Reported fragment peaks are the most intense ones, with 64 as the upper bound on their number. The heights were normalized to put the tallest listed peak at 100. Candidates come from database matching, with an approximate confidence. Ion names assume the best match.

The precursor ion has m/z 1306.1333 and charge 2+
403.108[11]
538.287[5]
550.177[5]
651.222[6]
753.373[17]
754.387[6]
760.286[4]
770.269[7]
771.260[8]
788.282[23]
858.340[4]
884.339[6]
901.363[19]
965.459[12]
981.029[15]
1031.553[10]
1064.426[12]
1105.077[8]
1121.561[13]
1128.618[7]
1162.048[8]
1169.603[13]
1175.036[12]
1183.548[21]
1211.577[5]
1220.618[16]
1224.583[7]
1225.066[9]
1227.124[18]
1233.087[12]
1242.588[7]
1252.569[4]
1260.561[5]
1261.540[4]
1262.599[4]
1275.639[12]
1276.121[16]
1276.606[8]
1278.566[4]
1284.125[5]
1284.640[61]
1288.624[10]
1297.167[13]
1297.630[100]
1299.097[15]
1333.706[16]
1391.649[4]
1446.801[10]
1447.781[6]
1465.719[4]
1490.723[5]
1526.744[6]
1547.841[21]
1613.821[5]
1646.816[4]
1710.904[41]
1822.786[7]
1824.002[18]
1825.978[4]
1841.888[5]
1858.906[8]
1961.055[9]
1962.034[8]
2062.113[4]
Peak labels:
| m/z | ion |
|---|---|
| 403.11 | b3 |
| 538.29 | y4 |
| 550.18 | b4 |
| 651.22 | b5 |
| 753.37 | y6 |
| 760.29 | a6 |
| 770.27 | b6-H2O |
| 788.28 | b6 |
| 901.36 | b7 |
| 965.46 | y8 |
| 981.03 | y16²⁺ |
| 1031.55 | y17²⁺ |
| 1064.43 | b8 |
| 1105.08 | y18²⁺ |
| 1121.56 | y9 |
| 1169.60 | y19²⁺ |
| 1175.04 | b19-NH3²⁺ |
| 1183.55 | b19²⁺ |
| 1220.62 | y10 |
| 1224.58 | b20-NH3²⁺ |
| 1227.12 | y20²⁺ |
| 1233.09 | b20²⁺ |
| 1260.56 | b10-H2O |
| 1278.57 | b10 |
| 1297.63 | p-NH3²⁺ |
| 1333.71 | y11 |
| 1391.65 | b11 |
| 1446.80 | y12 |
| 1490.72 | b12 |
| 1547.84 | y13 |
| 1646.82 | b13 |
| 1710.90 | y14 |
| 1824.00 | y15 |
| 1841.89 | b15-NH3 |
| 1858.91 | b15 |
| 1961.06 | y16 |
| 2062.11 | y17 |
Best hit: (carb)-DDEFTHLYTLIVRPDNTYEVK
Estimated probability: 99%
Mods: carbamylation on the N-terminus
Formula: C117H175N29O39
Explained intensity: 67%
Cleavages seen: 17 of 20
Protein: Calreticulin (CALR, P27797)
Position in protein: 165-185
Taxon: Homo sapiens
Precursor neutral mass: 2610.252 Da
Order not shown by the fragments: P14-D15, N16-T17, Y18-E19

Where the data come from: The sample comes from Homo sapiens. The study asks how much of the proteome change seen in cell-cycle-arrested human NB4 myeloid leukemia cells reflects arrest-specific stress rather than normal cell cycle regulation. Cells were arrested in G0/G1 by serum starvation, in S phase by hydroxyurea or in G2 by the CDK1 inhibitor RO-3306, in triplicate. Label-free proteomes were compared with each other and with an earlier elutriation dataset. Sample conditions: strain: NB4; material: cells; medium: RPMI-1640; method: label-free nanoLC-MS/MS, Q Exactive, Top10 HCD. Peptides were generated by digestion with trypsin. Acquired with HCD fragmentation.